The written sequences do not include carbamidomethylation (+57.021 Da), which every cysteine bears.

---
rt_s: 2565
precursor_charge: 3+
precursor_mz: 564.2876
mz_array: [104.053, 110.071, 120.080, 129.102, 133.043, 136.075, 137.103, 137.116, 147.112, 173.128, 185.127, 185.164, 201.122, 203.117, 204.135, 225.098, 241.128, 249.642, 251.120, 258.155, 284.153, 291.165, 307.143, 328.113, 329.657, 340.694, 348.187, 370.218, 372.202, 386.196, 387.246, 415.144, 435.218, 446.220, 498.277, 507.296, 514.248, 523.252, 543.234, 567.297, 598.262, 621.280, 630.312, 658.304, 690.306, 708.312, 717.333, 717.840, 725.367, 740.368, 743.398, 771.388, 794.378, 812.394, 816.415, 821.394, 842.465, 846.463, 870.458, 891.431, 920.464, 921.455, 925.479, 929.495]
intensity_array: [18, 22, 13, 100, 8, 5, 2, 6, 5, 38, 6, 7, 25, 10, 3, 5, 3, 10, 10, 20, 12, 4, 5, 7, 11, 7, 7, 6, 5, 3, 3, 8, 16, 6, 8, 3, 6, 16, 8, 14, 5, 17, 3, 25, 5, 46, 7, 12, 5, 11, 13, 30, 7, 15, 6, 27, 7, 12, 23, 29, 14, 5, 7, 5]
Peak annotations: y1 147.112 | y2 204.135 | y3 291.165 | y4 348.187 | y5 435.218 | y7 621.280 | y8 708.312 | y9 821.394 | y10 920.464 | b3 370.218 | b4 498.277 | b4 2+ 249.642 | b5 658.304 | b5 2+ 329.657 | b6 771.388 | b6 2+ 386.196 | b7 870.458 | y1-H2O 129.102 | y8-H2O 690.306 | b2-NH3 2+ 120.080 | b4-NH3 2+ 241.128 | a5 630.312 | a6 743.398 | a7 842.465 | Imm-C(cam) 133.043
Peptide matches:
* RVNQCIVISGESGSGK | 0.99
PTMs: only the fixed ones | Error: -3.5 ppm | Intensity explained: 50% | Bond coverage: 12 of 15 | Protein match: Unconventional myosin-IXb (MYO9B, Q13459) | Protein positions: 230-245 | Taxon: Homo sapiens | Neutral mass: 1689.841 Da | Residues whose order the peaks leave open: R1-N3, G10-E11

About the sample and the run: Species of origin: Homo sapiens. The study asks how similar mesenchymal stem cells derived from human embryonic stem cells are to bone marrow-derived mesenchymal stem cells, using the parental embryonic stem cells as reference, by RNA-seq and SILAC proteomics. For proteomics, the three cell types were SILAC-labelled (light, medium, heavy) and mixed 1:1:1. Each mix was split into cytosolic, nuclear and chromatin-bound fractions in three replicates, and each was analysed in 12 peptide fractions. Recorded for this sample: material: cultured cells; method: SILAC triplex (light, medium, heavy), Q Exactive HCD DDA; mixed cell types: embryonic stem cells, embryonic stem cell-derived MSC, bone marrow-derived MSC; extract: cytosolic protein fraction; fraction: 12. Proteins were proteolysed with trypsin. Fragmentation type: HCD.